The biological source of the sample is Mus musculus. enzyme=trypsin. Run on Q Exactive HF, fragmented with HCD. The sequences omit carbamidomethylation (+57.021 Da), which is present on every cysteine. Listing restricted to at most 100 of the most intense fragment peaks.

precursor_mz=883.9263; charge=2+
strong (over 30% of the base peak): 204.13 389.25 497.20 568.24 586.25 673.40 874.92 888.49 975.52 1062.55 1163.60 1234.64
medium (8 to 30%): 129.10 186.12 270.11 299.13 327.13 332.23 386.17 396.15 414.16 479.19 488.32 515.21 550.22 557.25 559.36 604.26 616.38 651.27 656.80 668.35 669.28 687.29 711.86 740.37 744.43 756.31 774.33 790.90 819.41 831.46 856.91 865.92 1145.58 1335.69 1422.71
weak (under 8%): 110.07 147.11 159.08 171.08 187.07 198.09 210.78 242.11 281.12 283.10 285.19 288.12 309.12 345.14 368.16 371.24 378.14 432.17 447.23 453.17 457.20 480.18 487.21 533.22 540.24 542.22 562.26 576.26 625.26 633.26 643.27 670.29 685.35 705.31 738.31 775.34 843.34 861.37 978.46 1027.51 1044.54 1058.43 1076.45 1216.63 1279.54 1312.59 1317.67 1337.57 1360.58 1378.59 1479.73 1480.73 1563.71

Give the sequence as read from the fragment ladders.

For the precursor at m/z 883.9263 in charge state 2+, the neutral mass is 1765.838 Da.

y series, reading in from the C-terminus, initial value water plus a proton (19.018):
y1 147.11: +128.09 = K
y2 204.13: +57.02 = G
y3 332.23: +128.10 = K
y4 389.25: +57.02 = G
y5 488.32: +99.07 = V
y6 559.36: +71.04 = A
y7 616.38: +57.02 = G
y8 673.40: +57.02 = G
y9 744.43: +71.03 = A
y10 831.46: +87.03 = S
y11 888.49: +57.03 = G
y12 975.52: +87.03 = S
y13 1062.55: +87.03 = S
y14 1163.60: +101.05 = T
y15 1234.64: +71.04 = A
y16 1335.69: +101.05 = T
y17 1422.71: +87.02 = S
y18 1479.73: +57.02 = G
From the final y ion to the whole peptide (MH+): 287.12 = a gap, perhaps T + W

In the b series, reading runs from the N-terminus and begins at a proton (1.007):
b? 187.07: +186.06 = a gap, perhaps W, or A + D, or E + G
b? 288.12: +101.05 = T
b? 345.14: +57.02 = G
b? 432.17: +87.03 = S
b? 533.22: +101.05 = T
b? 604.26: +71.04 = A
b? 705.31: +101.05 = T
b? 1279.54: +574.23 = an unread stretch
b? 1378.59: +99.05 = V
b? 1563.71: +185.12 = a gap, perhaps G + K
Subtracting water and the last b ion from MH+: 185.12 = a gap, perhaps G + K

These steps get as far as [186.06]TGSTATSSGSAGGAVGKGK, leaving the gaps open.

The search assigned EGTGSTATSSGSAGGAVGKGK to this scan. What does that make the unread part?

186.06 = EG (calculated 186.064)
Peptide mass: 1765.844 Da (calculated).

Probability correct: 0.99
Matched peaks:
147.11,y_1
204.13,y_2
332.23,y_3
389.25,y_4
488.32,y_5
559.36,y_6
616.38,y_7
673.40,y_8
744.43,y_9
831.46,y_10
888.49,y_11
975.52,y_12
1062.55,y_13
1163.60,y_14
1234.64,y_15
1335.69,y_16
668.35,y_16²⁺
1422.71,y_17
711.86,y_17²⁺
1479.73,y_18
740.37,y_18²⁺
790.90,y_19²⁺
819.41,y_20²⁺
187.07,b_2
288.12,b_3
345.14,b_4
432.17,b_5
533.22,b_6
604.26,b_7
705.31,b_8
1279.54,b_16
1378.59,b_17
1563.71,b_19
129.10,y_1-H2O
186.12,y_2-H2O
371.24,y_4-H2O
1044.54,y_13-H2O
1145.58,y_14-H2O
1216.63,y_15-H2O
1317.67,y_16-H2O
270.11,b_3-H2O
327.13,b_4-H2O
414.16,b_5-H2O
515.21,b_6-H2O
586.25,b_7-H2O
687.29,b_8-H2O
774.33,b_9-H2O
1076.45,b_13-H2O
1360.58,b_17-H2O
159.08,a_2
874.92,prec-H2O²⁺
285.19,internal VGK
1480.73,y_18 M+1